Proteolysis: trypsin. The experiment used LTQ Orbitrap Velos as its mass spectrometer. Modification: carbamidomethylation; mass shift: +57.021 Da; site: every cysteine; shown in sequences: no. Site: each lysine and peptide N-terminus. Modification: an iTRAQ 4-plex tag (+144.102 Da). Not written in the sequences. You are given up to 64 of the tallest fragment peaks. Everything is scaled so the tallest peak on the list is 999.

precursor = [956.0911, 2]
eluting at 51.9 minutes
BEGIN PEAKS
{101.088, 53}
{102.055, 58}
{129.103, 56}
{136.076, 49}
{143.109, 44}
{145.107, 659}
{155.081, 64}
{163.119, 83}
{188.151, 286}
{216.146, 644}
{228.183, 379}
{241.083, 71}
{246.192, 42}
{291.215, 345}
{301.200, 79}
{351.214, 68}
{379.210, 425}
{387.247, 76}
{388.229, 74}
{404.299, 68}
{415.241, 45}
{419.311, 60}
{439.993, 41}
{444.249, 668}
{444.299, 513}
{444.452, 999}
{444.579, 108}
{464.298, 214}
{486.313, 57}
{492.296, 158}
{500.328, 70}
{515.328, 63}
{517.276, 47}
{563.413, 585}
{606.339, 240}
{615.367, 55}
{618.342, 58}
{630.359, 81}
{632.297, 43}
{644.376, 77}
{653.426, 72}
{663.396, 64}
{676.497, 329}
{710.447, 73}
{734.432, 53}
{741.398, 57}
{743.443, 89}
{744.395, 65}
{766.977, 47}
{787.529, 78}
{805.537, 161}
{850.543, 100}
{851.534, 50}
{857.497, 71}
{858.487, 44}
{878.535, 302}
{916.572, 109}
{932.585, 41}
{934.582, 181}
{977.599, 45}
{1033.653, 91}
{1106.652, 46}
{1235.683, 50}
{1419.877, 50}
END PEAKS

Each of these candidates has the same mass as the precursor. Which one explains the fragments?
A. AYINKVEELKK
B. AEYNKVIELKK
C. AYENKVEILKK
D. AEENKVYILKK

AYINKVEELKK, listed as A.

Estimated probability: 0.99
Explained peaks: 102.055 [immonium E], 136.076 [immonium Y], 188.151 [a1], 216.146 [b1], 291.215 [y1], 351.214 [a2], 379.210 [b2], 387.247 [internal NK], 464.298 [a3], 486.313 [internal NKV], 492.296 [b3], 500.328 [internal INK], 515.328 [internal ELK], 563.413 [y2], 606.339 [b4], 618.342 [b8++], 630.359 [internal KVEE], 644.376 [internal EELK], 653.426 [y7++], 663.396 [internal YINK], 676.497 [y3], 710.447 [y8++], 787.529 [y4-H2O], 805.537 [y4], 850.543 [a5], 878.535 [b5], 916.572 [y5-H2O], 934.582 [y5], 977.599 [b6], 1033.653 [y6], 1106.652 [b7], 1235.683 [b8], 1419.877 [y8]